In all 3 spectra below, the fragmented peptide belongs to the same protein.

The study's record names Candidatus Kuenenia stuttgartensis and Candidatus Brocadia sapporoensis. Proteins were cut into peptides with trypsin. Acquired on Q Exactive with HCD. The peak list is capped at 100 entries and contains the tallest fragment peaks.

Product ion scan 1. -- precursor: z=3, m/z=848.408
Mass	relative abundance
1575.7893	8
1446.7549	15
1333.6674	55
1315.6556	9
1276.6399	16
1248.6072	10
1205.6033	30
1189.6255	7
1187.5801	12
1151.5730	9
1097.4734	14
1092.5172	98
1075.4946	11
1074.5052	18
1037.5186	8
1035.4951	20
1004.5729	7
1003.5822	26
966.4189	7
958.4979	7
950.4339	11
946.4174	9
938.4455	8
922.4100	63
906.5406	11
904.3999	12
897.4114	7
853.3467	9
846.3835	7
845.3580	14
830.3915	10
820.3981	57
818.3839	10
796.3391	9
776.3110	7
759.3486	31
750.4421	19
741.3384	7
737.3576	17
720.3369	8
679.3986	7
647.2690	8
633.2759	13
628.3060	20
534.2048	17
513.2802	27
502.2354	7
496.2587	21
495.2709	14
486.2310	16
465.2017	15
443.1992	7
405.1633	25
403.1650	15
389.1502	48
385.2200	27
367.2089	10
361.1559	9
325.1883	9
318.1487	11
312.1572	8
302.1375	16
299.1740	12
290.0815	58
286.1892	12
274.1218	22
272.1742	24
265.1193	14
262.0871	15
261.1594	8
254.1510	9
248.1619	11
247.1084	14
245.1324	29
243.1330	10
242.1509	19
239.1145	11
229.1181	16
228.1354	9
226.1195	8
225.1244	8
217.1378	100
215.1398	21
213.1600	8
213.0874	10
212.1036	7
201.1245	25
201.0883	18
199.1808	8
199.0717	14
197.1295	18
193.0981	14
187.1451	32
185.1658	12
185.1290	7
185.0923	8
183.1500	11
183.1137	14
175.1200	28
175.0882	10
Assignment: MLC(cam)EVYTAEIGAIGIYMDQHTK
Probability: 99%
Fragment matches: {"a2": 217.1378, "y9": 1092.5172, "y7": 922.4100, "int(C(cam)E)": 290.0815, "y12": 1333.6674, "int(C(cam)EV)": 389.1502, "y6": 759.3486, "y10": 1205.6033, "b2": 245.1324, "y4": 513.2802, "y3": 385.2200, "b3": 405.1633, "int(EV-28)": 201.1245, "int(LC(cam))": 274.1218, "int(EI-28)": 215.1398, "y5": 628.3060, "y8": 1035.4951, "int(IGA)": 242.1509, "int(AE)": 201.0883, "y9-18": 1074.5052, "b4": 534.2048, "int(TAE)": 302.1375, "y11": 1276.6399, "int(EV)": 229.1181, "int(YTAE)": 465.2017, "int(LC(cam)E)": 403.1650, "y13": 1446.7549, "int(C(cam)E-28)": 262.0871, "b9": 1097.4734, "y4-18": 495.2709, "int(YT-18)": 247.1084, "int(YT)": 265.1193, "b5": 633.2759, "int(GAIG)": 299.1740, "y7-18": 904.3999, "y9-17": 1075.4946, "int(HT)": 239.1145, "y2": 248.1619, "y3-18": 367.2089, "int(EI)": 243.1330, "b6": 796.3391, "y12-18": 1315.6556, "y14": 1575.7893, "int(EI-18)": 225.1244, "int(AI)": 185.1290, "y6-18": 741.3384, "int(LC(cam)EV)": 502.2354}

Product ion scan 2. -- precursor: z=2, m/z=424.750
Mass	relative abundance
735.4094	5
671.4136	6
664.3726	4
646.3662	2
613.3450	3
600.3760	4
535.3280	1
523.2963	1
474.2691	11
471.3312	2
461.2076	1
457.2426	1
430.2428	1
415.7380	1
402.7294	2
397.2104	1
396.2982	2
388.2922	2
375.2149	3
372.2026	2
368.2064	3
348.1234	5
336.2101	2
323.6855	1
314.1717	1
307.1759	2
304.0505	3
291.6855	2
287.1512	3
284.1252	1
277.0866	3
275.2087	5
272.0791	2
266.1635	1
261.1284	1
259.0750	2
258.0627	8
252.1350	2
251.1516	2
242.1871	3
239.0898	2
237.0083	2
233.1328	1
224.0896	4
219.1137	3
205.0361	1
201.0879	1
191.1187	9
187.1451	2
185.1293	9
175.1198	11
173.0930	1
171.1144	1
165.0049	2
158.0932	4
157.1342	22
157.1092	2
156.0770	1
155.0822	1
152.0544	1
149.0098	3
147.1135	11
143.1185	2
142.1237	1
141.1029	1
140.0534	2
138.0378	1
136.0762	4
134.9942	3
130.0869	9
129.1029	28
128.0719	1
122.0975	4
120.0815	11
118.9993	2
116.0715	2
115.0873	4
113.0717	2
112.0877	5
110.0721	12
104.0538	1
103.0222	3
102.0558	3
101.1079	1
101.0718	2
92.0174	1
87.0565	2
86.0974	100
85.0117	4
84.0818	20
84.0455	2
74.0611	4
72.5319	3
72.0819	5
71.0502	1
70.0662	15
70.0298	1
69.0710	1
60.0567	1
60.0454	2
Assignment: LAEM(ox)LKK
Probability: 99%
Fragment matches: {"immonium L/I": 86.0974, "y1-18": 129.1029, "a2": 157.1342, "immonium K-17": 84.0818, "y1": 147.1135, "b2": 185.1293, "y1-17": 130.0869, "y6-64": 671.4136, "y6": 735.4094, "int(AEM(ox))": 348.1234, "y2": 275.2087, "y5": 664.3726, "y5-64": 600.3760, "y6^2": 368.2064, "immonium E": 102.0558, "immonium E-18": 84.0455, "y3": 388.2922, "y4-64": 471.3312, "y6-64^2": 336.2101, "y5-18": 646.3662, "y4": 535.3280, "b3": 314.1717, "b4-64": 397.2104, "immonium K": 101.1079, "y5-18^2": 323.6855, "immonium M": 104.0538, "b4": 461.2076}

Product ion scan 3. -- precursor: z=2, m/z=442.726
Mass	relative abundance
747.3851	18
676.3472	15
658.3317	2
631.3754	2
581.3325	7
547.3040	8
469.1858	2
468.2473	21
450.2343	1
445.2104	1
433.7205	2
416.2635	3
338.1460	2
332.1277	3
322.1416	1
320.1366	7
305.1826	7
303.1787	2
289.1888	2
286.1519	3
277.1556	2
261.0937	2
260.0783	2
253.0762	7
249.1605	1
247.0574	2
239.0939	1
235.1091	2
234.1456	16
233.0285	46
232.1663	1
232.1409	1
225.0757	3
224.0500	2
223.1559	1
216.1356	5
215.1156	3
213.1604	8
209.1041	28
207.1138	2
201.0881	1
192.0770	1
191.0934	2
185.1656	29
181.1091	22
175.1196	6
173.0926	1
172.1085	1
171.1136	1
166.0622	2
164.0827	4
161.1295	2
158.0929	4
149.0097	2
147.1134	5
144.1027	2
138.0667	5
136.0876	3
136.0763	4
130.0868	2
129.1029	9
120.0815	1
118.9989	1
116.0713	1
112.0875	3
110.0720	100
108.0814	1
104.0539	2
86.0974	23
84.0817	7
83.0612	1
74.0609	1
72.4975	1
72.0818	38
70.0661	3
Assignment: HAEMLAGR
Probability: 99%
Fragment matches: {"immonium H": 110.0720, "b2": 209.1041, "immonium L/I": 86.0974, "a2": 181.1091, "y7": 747.3851, "y6": 676.3472, "y5": 547.3040, "b3-18": 320.1366, "y1": 175.1196, "y1-17": 158.0929, "y3-17": 286.1519, "y4": 416.2635, "int(AEM)": 332.1277, "immonium R-17": 112.0875, "y2-17": 215.1156, "b3": 338.1460, "int(EM)": 261.0937, "y3": 303.1787, "p-18^2": 433.7205, "immonium M": 104.0539, "y6-18": 658.3317, "b4": 469.1858, "b2-18": 191.0934, "int(AEML)": 445.2104, "int(AE)": 201.0881, "int(AE-28)": 173.0926, "y2": 232.1409}

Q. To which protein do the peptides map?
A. Bacterioferritin (bfr, Q1Q315, Kuenenia stuttgartiensis).

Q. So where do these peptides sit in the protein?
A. MLCEVYTAEIGAIGIYMDQHTK (11-32), LAEMLKK (41-47), HAEMLAGR (55-62).

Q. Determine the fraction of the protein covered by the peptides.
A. Covered residues: 37/156 (24%).